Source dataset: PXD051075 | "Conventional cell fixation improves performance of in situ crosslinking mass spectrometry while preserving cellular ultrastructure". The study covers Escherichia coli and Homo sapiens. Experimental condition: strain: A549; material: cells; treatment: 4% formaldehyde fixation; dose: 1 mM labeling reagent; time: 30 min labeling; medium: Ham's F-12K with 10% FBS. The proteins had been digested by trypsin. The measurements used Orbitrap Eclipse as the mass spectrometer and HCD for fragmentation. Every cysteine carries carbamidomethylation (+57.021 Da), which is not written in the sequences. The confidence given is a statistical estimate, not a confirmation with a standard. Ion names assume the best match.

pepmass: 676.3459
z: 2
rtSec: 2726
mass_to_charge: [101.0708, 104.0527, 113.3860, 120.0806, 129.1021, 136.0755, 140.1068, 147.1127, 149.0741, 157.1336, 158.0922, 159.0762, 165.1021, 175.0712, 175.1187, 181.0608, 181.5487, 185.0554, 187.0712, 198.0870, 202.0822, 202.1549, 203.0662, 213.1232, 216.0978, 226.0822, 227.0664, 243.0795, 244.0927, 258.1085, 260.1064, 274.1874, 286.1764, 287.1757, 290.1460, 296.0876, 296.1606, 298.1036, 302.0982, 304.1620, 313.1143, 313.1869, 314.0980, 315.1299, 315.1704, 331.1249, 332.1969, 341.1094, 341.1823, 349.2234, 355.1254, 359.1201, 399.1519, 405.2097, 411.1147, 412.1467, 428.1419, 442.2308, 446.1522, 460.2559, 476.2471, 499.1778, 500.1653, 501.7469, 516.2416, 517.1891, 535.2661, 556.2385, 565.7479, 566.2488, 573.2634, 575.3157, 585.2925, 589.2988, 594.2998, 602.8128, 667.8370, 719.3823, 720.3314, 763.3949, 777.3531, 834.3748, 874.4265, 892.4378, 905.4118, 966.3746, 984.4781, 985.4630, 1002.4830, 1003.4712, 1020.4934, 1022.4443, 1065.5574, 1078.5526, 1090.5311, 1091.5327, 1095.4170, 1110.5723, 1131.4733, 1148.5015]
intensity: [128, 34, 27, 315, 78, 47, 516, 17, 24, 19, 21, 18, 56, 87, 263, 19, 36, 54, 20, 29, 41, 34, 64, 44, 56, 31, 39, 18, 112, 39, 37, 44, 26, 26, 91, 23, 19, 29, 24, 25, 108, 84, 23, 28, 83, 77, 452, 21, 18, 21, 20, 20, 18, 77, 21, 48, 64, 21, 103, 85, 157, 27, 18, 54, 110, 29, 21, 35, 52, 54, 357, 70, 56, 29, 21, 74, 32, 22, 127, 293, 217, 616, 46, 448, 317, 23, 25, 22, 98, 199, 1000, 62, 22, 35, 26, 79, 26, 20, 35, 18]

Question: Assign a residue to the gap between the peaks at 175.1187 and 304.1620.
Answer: For a gap of 129.0433, the match is glutamate (E), with residue mass 129.0426.

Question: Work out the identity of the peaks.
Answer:
* 175.1187 = y_1
* 304.1620 = y_2
* 405.2097 = y_3
* 476.2471 = y_4
* 575.3157 = y_5
* 763.3949 = y_7
* 892.4378 = y_8
* 1020.4934 = y_9
* 602.8128 = y_10++
* 332.1969 = b_2
* 460.2559 = b_3
* 589.2988 = b_4
* 158.0922 = y_1-NH3
* 874.4265 = y_8-H2O
* 1002.4830 = y_9-H2O
* 1003.4712 = y_9-NH3
* 501.7469 = y_9-H2O++
* 594.2998 = y_10-NH3++
* 315.1704 = b_2-NH3
* 667.8370 = precursor-NH3++
* 258.1085 = int QE
* 313.1869 = int K(prop)Q
* 442.2308 = int K(prop)QE
* 101.0708 = immonium Q
* 120.0806 = immonium F

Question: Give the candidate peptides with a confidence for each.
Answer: FK(prop)QESTVATER - 90%

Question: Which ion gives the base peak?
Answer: Assignment for m/z 1020.4934: y_9, i.e. the last 9 residues (QESTVATER), charge 1+.